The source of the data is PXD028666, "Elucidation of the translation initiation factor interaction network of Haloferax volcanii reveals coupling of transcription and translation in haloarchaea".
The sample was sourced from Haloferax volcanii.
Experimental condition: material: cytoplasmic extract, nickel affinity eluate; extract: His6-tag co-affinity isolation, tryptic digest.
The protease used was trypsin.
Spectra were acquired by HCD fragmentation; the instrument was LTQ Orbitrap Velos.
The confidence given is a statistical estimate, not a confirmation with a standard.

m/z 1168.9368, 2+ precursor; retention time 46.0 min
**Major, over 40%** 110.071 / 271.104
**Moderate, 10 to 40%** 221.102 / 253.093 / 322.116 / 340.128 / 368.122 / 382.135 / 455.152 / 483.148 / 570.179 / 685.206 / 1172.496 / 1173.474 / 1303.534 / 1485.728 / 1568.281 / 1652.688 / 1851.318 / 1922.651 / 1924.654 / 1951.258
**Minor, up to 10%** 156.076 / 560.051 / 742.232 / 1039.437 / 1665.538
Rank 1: SDHDDDGYEMPDREEFQHD - fairly confident
Monoisotopic mass: 2335.8560 Da
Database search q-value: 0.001
Specificity: one end was not made by the enzyme
Order taken from the database: S1-H3, Y8-E9, P11-Q17, H18-D19
Peak labels: 271.104 y2, 1172.496 y9, 1303.534 y10, 340.128 b3, 455.152 b4, 570.179 b5, 685.206 b6, 742.232 b7, 253.093 y2-H2O, 382.135 y3-NH3, 322.116 b3-H2O, 368.122 DHD internal, 483.148 DHDD internal, 110.071 immonium H